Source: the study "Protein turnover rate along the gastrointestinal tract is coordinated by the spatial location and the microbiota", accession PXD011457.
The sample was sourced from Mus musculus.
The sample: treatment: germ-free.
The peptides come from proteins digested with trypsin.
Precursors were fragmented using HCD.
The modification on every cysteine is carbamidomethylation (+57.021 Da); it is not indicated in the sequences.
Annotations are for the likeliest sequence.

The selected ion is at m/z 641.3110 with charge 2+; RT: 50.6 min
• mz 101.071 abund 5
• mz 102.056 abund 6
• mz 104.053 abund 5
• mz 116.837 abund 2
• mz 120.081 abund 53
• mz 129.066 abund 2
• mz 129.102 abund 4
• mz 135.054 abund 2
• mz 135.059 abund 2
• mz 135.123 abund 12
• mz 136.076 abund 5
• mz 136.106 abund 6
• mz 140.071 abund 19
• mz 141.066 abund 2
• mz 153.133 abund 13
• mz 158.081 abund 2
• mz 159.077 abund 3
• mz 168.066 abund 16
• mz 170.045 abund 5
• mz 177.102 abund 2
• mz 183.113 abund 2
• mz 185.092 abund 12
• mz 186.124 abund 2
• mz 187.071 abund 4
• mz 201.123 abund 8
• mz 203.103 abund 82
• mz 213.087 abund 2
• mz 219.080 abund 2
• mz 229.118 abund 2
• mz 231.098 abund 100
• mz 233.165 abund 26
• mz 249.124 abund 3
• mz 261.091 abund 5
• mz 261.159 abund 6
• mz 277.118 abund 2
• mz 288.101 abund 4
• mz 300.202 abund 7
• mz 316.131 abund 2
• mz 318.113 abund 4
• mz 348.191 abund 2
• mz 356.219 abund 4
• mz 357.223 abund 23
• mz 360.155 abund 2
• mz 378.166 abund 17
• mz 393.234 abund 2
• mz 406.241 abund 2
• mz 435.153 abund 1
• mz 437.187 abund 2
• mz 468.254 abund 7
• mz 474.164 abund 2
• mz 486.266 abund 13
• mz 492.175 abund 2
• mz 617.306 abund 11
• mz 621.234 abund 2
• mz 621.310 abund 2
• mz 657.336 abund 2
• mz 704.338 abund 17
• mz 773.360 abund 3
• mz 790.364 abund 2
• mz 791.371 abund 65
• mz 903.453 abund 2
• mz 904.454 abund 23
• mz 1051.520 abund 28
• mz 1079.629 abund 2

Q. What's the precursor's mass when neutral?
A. (m/z − 1.00728) × 2 = 1280.607 Da.

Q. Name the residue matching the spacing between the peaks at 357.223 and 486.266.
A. The step is 129.043; glutamate (E) has residue mass 129.043 and matches it.

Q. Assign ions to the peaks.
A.
153.133,y1
300.202,y2
357.223,y3
486.266,y4
617.306,y5
704.338,y6
791.371,y7
904.454,y8
1051.520,y9
231.098,b2
378.166,b3
135.123,y1-H2O
136.106,y1-NH3
468.254,y4-H2O
773.360,y7-H2O
213.087,b2-H2O
360.155,b3-H2O
203.103,a2
159.077,EG-CO internal
183.113,IS-H2O internal
187.071,EG internal
201.123,IS internal
219.080,SM internal
233.165,FI-CO internal
249.124,EF-CO internal
261.091,ME internal
261.159,FI internal
277.118,EF internal
318.113,MEG internal
348.191,FIS internal
435.153,SSME internal
102.056,Imm-E
104.053,Imm-M
120.081,Imm-F

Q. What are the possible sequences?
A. TEFISSMEGFK[+6.0201]
Confidence: 0.99

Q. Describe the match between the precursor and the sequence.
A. The theoretical value, m/z 641.3100, yields a relative error of +1.6 ppm.